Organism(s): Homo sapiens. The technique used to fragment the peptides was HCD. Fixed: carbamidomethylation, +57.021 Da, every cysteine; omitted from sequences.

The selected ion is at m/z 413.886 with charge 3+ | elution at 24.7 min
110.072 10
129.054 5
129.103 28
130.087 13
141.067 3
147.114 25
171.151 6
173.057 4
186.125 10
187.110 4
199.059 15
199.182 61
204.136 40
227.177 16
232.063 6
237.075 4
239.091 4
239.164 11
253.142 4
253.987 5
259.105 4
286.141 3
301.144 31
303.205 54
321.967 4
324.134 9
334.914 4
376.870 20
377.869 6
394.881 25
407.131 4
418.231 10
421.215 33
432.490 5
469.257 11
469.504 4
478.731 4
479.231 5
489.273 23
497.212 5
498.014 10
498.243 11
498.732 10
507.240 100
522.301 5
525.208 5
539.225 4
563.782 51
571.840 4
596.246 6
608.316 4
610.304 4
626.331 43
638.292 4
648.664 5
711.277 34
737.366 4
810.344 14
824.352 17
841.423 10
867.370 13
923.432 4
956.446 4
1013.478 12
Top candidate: ILGDSQHADVGK - almost certain, 99%
PTMs: none; Bonds covered: 10 of 11; From protein: Fanconi anemia group D2 protein (FANCD2, Q9BXW9); Location: 218-229; Organism: Homo sapiens; Observed mass: 1238.636 Da; Order taken from the database: S5-Q6
Ion assignments: 507.240: y10^2 | 199.182: a2 | 303.205: y3 | 563.782: y11^2 | 626.331: y6 | 204.136: y2 | 421.215: y8^2 | 129.103: y1-H2O | 147.114: y1 | 489.273: y5 | 227.177: b2 | 130.087: y1-NH3 | 1013.478: y10 | 186.125: y2-H2O | 841.423: y8 | 418.231: y4 | 110.072: imm(H) | 324.134: HAD internal | 479.231: y9^2 13C | 737.366: y7-NH3 | 478.731: y9^2 | 187.110: y2-NH3 | 173.057: GD internal | 956.446: y9 | 608.316: y6-H2O | 286.141: LGD internal